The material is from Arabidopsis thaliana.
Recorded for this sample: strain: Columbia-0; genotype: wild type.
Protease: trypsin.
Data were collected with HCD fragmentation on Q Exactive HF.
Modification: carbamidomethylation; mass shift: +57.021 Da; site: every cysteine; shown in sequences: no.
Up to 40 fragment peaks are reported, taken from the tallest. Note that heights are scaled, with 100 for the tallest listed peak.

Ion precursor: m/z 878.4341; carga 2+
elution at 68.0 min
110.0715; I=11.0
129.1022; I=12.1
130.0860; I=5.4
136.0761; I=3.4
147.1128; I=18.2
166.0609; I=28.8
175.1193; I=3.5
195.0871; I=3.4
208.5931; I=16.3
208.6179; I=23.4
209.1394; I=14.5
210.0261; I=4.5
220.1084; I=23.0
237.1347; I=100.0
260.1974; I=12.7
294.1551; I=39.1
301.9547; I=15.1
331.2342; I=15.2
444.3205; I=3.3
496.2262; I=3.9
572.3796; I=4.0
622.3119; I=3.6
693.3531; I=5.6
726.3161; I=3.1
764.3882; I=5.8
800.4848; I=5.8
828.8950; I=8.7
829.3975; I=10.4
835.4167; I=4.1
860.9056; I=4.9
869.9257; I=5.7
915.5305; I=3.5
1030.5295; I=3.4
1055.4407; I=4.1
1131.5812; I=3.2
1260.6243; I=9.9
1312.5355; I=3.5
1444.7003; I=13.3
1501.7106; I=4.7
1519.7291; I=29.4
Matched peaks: y_1 = 147.1128; y_2 = 260.1974; y_3 = 331.2342; y_4 = 444.3205; y_5 = 572.3796; y_7 = 800.4848; y_8 = 915.5305; y_9 = 1030.5295; y_10 = 1131.5812; y_11 = 1260.6243; y_13 = 1519.7291; y_14^2+ = 828.8950; b_2 = 237.1347; b_3 = 294.1551; b_4 = 496.2262; b_6 = 726.3161; b_9 = 1055.4407; b_11 = 1312.5355; y_1-H2O = 129.1022; y_1-NH3 = 130.0860; y_11-NH3^2+ = 622.3119; y_12-H2O = 1444.7003; y_13-H2O = 1501.7106; a_2 = 209.1394; precursor-NH3^2+ = 869.9257; internal HG = 195.0871; H immonium = 110.0715; y_14^2+ isotope = 829.3975
Call: VHGW[+15.9949]ETDDVEQIAIK 90%
Calculated monoisotopic mass: 1754.8475 Da
Precursor error: +3.5 ppm
Intensity explained: 72%
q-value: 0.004
Precursor neutral mass: 1754.854 Da
Residues the ladder does not order: none